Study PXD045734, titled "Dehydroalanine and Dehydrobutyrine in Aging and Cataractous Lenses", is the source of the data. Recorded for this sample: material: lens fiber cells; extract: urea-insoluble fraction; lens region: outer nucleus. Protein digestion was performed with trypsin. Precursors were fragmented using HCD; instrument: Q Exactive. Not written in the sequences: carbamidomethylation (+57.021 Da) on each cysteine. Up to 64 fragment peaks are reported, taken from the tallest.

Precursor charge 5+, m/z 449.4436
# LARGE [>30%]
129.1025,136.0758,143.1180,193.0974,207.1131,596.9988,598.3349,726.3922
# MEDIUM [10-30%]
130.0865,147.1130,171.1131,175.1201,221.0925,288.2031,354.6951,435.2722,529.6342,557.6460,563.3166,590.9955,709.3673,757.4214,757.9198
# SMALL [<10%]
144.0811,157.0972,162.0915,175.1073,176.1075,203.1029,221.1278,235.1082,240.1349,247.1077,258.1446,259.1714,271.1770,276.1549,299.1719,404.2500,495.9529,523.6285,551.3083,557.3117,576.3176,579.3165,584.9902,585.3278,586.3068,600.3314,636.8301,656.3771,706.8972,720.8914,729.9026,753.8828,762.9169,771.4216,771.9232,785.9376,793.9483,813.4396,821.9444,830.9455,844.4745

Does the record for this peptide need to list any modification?
No, none.

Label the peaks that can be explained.
147.1130 = y1 +K, 276.1549 = y2 +E, 404.2500 = y3 +K, 259.1714 = y4^2 +I, 495.9529 = y12^3, 793.9483 = y13^2 +T, 529.6342 = y13^3, 844.4745 = y14^2 +T, 563.3166 = y14^3, 596.9988 = y15^3 +T, 221.0925 = b2 +GY, 129.1025 = y1-H2O, 130.0865 = y1-NH3, 258.1446 = y2-H2O, 193.0974 = a2, 136.0758 = Y immonium

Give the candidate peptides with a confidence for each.
GYSFTTTAEREIVRDIKEK
Confidence in the match: 99%

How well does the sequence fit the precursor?
Theoretical m/z 449.4391; mass error +9.9 ppm.

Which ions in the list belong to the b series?
b2.